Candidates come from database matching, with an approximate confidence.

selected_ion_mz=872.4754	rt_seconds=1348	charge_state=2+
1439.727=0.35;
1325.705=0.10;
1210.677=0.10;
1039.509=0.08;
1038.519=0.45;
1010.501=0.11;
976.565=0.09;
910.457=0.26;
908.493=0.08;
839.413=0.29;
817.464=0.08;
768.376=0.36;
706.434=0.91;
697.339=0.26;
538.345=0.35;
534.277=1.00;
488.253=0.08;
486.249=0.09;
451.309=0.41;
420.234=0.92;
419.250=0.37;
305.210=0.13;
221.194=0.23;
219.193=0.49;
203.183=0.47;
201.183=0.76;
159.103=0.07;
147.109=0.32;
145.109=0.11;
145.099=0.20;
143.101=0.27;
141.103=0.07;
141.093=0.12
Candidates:
* [+304.2054]-NN[+0.9840]YAAAQPASK[+304.2054]	likely
* [+304.2054]-N[+0.9840]NYAAAQPASK[+304.2054]	long shot
Positional isomers that this scan does not fully resolve.
Measured neutral mass: 1742.936 Da
Fragment matches, taking the likeliest candidate:
* 451.309 = y1
* 538.345 = y2
* 706.434 = y4
* 976.565 = y7
* 1210.677 = y9
* 1325.705 = y10
* 419.250 = b1
* 534.277 = b2
* 697.339 = b3
* 768.376 = b4
* 839.413 = b5
* 910.457 = b6
* 1038.519 = b7
* 817.464 = y5-NH3
* 305.210 = whole tag

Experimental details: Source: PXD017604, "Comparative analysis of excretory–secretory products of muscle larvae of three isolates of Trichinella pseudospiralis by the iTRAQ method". Sample species: Trichinella pseudospiralis. ES proteins digested enzymatically, labelled with iTRAQ (113/117 USA, 114/118 AUS, 115/119 RUS), pooled and fractionated; LC-MS/MS on Q Exactive. The sample: material: excretory-secretory products of muscle larvae; time: muscle larva stage; isolates mixed: USA, Australia, Russia (2 channels each). The protease here was trypsin. The experiment used Q Exactive as its mass spectrometer.